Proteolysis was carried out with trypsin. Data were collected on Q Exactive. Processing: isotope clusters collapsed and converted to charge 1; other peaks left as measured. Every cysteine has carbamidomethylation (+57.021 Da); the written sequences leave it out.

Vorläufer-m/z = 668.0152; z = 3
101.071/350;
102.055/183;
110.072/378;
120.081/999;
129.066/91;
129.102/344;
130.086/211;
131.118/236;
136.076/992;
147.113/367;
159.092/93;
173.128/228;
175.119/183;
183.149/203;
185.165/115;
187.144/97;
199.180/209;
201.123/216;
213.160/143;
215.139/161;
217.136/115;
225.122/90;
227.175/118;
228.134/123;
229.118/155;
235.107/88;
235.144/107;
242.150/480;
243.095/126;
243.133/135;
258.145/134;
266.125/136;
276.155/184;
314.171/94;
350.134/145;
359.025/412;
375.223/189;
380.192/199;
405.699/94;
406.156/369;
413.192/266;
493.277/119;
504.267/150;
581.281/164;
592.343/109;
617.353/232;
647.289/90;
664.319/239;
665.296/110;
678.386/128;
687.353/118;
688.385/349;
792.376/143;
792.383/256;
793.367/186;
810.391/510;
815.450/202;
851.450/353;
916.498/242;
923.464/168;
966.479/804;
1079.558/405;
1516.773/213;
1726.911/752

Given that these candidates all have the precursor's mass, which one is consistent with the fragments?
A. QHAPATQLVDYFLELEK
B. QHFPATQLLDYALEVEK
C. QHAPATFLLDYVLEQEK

B fits best. b and y ions matched: 4 for A, 15 for B and 4 for C.

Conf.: 99%
Fragment assignments: 101.071 [a1], 102.055 [imm(E)], 110.072 [imm(H)], 120.081 [imm(F)], 129.102 [y1-H2O], 130.086 [y1-NH3], 136.076 [imm(Y)], 147.113 [y1], 199.180 [internal LL-CO], 201.123 [internal LD-CO], 215.139 [internal LE-CO], 225.122 [internal LE-H2O], 227.175 [internal LL], 229.118 [internal LD], 235.107 [internal YA], 242.150 [internal QL], 243.133 [internal LE], 258.145 [y2-H2O], 266.125 [b2], 276.155 [y2], 314.171 [internal ALE], 350.134 [internal DYA], 375.223 [y3], 405.699 [b7^2], 413.192 [b3], 504.267 [y4], 581.281 [b5], 617.353 [y5], 664.319 [b6-H2O], 665.296 [b6-NH3], 688.385 [y6], 792.376 [b7-H2O], 793.367 [b7-NH3], 810.391 [b7], 851.450 [y7], 923.464 [b8], 966.479 [y8], 1079.558 [y9]